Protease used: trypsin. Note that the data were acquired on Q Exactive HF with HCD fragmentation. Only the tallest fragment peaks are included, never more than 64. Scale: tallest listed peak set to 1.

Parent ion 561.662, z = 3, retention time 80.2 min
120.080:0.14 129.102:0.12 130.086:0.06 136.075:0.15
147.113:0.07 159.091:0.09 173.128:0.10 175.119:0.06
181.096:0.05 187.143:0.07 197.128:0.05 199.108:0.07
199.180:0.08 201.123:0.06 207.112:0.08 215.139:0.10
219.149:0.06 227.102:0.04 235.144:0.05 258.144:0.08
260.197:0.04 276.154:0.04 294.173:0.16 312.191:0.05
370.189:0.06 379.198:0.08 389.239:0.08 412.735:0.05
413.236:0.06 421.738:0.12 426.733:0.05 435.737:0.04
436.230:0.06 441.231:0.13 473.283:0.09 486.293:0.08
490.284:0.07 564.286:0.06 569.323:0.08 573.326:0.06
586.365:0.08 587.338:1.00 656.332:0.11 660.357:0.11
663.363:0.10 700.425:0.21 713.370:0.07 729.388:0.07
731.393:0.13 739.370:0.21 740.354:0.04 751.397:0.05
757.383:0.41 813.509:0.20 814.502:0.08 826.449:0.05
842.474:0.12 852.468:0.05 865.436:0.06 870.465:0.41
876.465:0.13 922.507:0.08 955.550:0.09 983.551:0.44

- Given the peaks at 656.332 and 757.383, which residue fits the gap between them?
  Peak-to-peak difference 101.051; matches threonine (T), residue mass 101.048.

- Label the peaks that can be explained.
  y5 = 587.34, b8 = 983.55, b6 = 757.38, b7 = 870.47, y6 = 700.43, b6-18 = 739.37, y7 = 813.51, y5^2+ = 294.17, PTLE internal = 441.23, y1-18 = 129.10, a7 = 842.47, b5 = 656.33, TI internal = 215.14, a8 = 955.55, b6^2+ = 379.20, y3 = 389.24, y2-18 = 258.14, y5-18 = 569.32, PT internal = 199.11, y4 = 490.28, y1 = 147.11, a6 = 729.39, TI-28 internal = 187.14, b6-18^2+ = 370.19, y1-17 = 130.09, TI-18 internal = 197.13, PT-18 internal = 181.10, IPT internal = 312.19, b7-18^2+ = 426.73, b7^2+ = 435.74, y2 = 276.15, b6-17 = 740.35

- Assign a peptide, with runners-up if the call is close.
  IQREETILIPTLEK - very strong, 99%

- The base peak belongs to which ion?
  Peak at m/z 587.338, assigned y5: the last 5 residues (PTLEK), charge 1+.